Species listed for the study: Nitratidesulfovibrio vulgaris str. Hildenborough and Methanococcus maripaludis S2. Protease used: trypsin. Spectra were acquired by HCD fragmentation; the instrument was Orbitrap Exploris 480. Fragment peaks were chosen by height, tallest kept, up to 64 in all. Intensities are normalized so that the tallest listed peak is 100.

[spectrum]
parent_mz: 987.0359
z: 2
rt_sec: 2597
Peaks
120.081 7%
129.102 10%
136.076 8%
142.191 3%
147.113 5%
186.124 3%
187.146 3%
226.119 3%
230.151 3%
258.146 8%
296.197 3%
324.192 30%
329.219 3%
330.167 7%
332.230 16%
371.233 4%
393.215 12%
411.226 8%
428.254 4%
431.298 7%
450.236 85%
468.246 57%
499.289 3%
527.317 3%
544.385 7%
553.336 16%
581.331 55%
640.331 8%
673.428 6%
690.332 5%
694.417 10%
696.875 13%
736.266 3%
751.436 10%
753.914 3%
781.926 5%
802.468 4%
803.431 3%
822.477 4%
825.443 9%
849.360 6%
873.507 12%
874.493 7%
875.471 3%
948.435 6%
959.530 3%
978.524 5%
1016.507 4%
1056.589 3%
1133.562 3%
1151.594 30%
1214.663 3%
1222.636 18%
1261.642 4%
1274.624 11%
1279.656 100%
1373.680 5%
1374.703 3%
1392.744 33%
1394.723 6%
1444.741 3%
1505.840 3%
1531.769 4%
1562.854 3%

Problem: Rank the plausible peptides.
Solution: [-17.0265]-QIVSGLIGAYDAEELVGKK
How sure: 99%
Not ruled out: n/a

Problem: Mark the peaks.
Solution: 129.102 y1-H2O | 136.076 Imm-Y | 147.113 y1 | 186.124 int GK | 258.146 int SGL | 296.197 a3 | 324.192 b3 | 332.230 y3 | 371.233 int SGLI | 393.215 b4-H2O | 411.226 b4 | 431.298 y4 | 450.236 b5-H2O | 468.246 b5 | 544.385 y5 | 553.336 a6 | 581.331 b6 | 640.331 y12++ | 673.428 y6 | 694.417 b7 | 696.875 y13++ | 751.436 b8 | 781.926 y15++ | 802.468 y7 | 822.477 b9 | 825.443 y16++ | 873.507 y8 | 978.524 precursor-NH3++ | 1151.594 y10 | 1222.636 y11 | 1261.642 y12-H2O | 1279.656 y12 | 1392.744 y13 | 1505.840 y14 | 1562.854 y15
Probable co-eluting peptide: TLDISAVSNAQAIADEVEK, charge 2, m/z 987.50; its peaks: 330.167 b3 | 690.332 y6 | 1274.624 y12 | 1444.741 y14 | 1531.769 y15